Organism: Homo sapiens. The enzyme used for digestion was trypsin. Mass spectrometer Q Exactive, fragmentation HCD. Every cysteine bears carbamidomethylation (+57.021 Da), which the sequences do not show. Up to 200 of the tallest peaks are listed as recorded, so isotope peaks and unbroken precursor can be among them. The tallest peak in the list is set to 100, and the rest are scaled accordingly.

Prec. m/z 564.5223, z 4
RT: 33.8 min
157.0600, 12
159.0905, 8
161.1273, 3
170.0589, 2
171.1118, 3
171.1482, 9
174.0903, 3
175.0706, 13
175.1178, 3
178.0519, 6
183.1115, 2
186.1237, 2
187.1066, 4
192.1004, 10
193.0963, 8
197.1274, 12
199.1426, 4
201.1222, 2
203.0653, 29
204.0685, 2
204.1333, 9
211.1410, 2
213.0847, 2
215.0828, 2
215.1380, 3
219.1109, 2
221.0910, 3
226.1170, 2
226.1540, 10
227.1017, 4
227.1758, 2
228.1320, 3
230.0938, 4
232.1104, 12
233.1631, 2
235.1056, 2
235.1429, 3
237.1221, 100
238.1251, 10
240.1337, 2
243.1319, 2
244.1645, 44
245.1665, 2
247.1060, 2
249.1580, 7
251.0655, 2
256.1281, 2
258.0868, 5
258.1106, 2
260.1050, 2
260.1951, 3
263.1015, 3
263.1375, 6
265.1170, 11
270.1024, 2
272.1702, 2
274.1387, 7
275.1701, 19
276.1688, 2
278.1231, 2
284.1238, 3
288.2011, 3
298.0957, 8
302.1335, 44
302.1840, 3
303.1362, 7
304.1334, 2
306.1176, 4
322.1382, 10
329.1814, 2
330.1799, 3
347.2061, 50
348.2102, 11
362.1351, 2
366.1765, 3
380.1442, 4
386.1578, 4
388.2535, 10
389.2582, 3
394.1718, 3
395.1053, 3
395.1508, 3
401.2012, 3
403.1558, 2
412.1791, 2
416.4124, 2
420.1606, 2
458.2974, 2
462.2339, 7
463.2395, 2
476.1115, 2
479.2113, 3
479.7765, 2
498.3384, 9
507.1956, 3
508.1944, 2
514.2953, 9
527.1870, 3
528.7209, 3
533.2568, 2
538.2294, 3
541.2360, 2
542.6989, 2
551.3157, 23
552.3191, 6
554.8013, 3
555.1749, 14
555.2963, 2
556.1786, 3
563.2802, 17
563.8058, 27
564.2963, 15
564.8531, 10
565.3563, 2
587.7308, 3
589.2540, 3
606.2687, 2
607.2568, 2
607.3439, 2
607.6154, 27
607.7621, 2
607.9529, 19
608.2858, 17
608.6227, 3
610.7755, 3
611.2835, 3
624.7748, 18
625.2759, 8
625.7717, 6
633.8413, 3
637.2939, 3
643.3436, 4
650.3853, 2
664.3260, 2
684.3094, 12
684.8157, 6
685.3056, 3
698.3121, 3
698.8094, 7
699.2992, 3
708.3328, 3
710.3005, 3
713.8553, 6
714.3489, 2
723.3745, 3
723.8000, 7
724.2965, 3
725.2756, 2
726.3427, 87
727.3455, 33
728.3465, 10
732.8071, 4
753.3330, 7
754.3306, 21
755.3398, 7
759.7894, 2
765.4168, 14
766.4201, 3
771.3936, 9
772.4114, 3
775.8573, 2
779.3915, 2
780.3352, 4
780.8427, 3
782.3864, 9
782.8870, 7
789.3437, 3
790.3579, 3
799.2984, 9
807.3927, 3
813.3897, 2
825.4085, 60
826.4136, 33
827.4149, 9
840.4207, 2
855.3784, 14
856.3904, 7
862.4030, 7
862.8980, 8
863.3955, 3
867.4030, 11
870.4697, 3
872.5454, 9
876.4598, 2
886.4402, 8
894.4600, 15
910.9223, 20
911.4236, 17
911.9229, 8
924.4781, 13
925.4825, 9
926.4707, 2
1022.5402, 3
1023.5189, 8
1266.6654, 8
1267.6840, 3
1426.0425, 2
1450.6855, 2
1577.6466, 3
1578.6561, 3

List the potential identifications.
TYGLPCHCPFKEGTYSLPK
Match probability: 0.99
Could also be: none

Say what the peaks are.
y2-H2O (226.1540) | a2 (237.1221) | a2 iso1 (238.1251) | y2 (244.1645) | y2 iso1 (245.1665) | b2-H2O (247.1060) | b2 (265.1170) | b3-H2O (304.1334) | b3 (322.1382) | int(PCH) (395.1508) | int(FKEG) (462.2339) | int(FKEG) iso1 (463.2395) | int(PCHC) (555.1749) | int(PCHC) iso1 (556.1786) | y5 (607.3439) | y15 3+ (607.6154) | y15 3+ iso1 (607.9529) | y15 3+ iso2 (608.2858) | y15 3+ iso3 (608.6227) | y11 2+ (633.8413) | y17 3+ (664.3260) | y12 2+ (713.8553) | y7 (765.4168) | y7 iso1 (766.4201) | y13 2+ (782.3864) | y13 2+ iso1 (782.8870) | int(PCHCPF) (799.2984) | y14 2+ (862.4030) | y14 2+ iso1 (862.8980) | y14 2+ iso2 (863.3955) | y8-H2O (876.4598) | y8 (894.4600) | y15 2+ (910.9223) | y15 2+ iso1 (911.4236) | y15 2+ iso2 (911.9229) | y9 (1022.5402) | y11 (1266.6654)

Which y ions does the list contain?
y2, y5, y7, y8, y9, y11, y12, y13, y14, y15 and y17.

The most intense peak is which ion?
m/z 237.1221, ion a2, the first 2 residues (TY), charge 1+, minus CO.

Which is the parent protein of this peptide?
Ganglioside GM2 activator (GM2A, P17900), residues 131 to 149.